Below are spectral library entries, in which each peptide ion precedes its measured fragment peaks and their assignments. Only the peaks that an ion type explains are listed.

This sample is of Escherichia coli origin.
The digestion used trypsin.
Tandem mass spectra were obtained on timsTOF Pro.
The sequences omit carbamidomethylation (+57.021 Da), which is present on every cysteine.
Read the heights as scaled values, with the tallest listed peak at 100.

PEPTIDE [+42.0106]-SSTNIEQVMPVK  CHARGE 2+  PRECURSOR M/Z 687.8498
343.232 30 y3
414.160 28 b4-H2O
474.275 25 y4
545.252 17 b5
701.396 8 y6
830.437 100 y7
943.520 30 y8
1057.569 17 y9
Reliability: very strong, 99%